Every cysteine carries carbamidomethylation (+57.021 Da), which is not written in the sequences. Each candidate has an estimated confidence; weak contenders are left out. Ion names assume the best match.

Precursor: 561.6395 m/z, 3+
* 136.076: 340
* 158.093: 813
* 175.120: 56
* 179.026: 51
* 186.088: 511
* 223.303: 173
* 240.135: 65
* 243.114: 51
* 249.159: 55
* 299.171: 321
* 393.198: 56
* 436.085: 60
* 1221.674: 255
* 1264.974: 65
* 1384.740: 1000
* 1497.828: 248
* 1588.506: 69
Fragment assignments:
175.12 y1
1221.67 y10
1384.74 y11
1497.83 y12
186.09 b2
299.17 b3
158.09 a2
136.08 Imm-Y
Likeliest peptide: NALYFAILDRLSMR
Confidence: 90%
Mods: none
Mass error: -0.4 ppm
Bonds covered: 4 of 13
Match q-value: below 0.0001
Protein's organism: Nitrososphaera viennensis
Measured neutral mass: 1681.897 Da
Order not fixed by the main ion series: N1-A2, F5-M13

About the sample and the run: Organism of origin: Nitrososphaera viennensis EN76. The study examines how the soil ammonia-oxidizing archaeon Nitrososphaera viennensis responds to copper limitation induced by the chelator TETA. Transcriptomics compared copper-limited and copper-replete cultures. Proteomics covered only two copper-limited cultures harvested on day 13, with no control proteomes. Sample details: strain: EN76; material: cells; treatment: copper limitation (TETA chelator); time: 13 days; extract: TRIzol protein extract. Digestion of the proteins employed trypsin. Instrument = Q Exactive Plus. The software merged each recognised isotope cluster into one peak at charge 1.